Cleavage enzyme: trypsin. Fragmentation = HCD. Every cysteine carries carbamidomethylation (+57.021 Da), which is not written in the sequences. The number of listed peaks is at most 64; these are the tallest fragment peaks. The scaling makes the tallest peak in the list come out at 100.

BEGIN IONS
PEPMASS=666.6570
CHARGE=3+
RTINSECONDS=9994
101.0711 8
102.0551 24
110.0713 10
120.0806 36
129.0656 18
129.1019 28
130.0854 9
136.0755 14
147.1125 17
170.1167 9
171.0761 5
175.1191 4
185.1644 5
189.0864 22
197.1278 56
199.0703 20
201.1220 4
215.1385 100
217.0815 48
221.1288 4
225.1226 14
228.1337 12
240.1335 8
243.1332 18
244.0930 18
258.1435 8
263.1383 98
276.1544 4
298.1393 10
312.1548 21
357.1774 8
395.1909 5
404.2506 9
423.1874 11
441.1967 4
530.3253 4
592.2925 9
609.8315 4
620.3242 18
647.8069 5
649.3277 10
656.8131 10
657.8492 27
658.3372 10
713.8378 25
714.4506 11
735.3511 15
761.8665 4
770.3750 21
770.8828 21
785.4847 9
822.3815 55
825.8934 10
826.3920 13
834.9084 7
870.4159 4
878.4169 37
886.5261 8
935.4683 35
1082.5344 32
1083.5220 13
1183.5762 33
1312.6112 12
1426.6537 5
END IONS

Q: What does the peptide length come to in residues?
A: 17 residues.

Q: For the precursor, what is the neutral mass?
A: Using (m/z − 1.00728) × 3, the mass is 1996.949 Da.

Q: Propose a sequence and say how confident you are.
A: EISELNETFLSDSEKEK (near certain, 99%)

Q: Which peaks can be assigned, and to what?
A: a1 102.0551 | immonium F 120.0806 | y1-18 129.1019 | y1-17 130.0854 | y1 147.1125 | int. SE-28 189.0864 | int. SE-18 199.0703 | int. IS 201.1220 | a2 215.1385 | int. SE 217.0815 | b2-18 225.1226 | int. LN 228.1337 | b2 243.1332 | int. NE 244.0930 | y2-18 258.1435 | y2 276.1544 | b3-18 312.1548 | int. ELN 357.1774 | y3 404.2506 | b4-18 441.1967 | y10^2+ 592.2925 | y5 620.3242 | y11-18^2+ 647.8069 | y11^2+ 656.8131 | y12^2+ 713.8378 | y6 735.3511 | y13-17^2+ 761.8665 | y13^2+ 770.3750 | y13^2+ iso1 770.8828 | y7 822.3815 | y14-18^2+ 825.8934 | y14-17^2+ 826.3920 | y14^2+ 834.9084 | y15^2+ 878.4169 | y8 935.4683 | y9 1082.5344 | y10 1183.5762 | y11 1312.6112 | y12 1426.6537